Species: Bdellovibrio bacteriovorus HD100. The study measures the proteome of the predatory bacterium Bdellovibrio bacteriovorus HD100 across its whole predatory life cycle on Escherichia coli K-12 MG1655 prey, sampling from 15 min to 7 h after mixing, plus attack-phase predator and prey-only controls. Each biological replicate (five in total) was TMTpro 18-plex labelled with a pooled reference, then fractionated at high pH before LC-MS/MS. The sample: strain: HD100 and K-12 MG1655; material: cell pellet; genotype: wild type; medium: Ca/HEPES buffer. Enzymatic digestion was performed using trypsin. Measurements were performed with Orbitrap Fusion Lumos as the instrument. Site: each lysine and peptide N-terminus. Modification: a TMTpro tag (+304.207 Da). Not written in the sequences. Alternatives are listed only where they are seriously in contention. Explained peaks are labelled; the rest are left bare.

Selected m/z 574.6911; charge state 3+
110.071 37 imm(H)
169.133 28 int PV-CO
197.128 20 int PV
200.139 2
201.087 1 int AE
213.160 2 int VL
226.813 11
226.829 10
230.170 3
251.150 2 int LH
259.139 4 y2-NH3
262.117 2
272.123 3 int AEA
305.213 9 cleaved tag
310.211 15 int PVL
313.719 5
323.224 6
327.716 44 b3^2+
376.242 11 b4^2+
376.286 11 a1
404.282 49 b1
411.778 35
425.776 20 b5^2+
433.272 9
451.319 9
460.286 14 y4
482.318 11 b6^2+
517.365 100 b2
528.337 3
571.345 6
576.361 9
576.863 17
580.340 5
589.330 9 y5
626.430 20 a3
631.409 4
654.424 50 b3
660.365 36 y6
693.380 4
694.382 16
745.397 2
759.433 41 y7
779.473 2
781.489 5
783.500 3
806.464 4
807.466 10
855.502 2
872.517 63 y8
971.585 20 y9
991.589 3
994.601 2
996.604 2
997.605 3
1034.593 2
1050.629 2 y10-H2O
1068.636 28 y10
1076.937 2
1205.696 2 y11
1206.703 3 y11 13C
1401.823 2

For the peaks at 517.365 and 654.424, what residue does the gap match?
The residue matching the gap of 137.059 is histidine (H), residue mass 137.059.

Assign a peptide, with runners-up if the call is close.
VLHPVLVAEALTR
Confidence: confident, 99%
Runners-up: none

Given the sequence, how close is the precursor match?
theoretical_mz=574.6914; error=-0.6 ppm.

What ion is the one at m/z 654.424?
For m/z 654.424, the assignment is b3: the first 3 residues (VLH), charge 1+.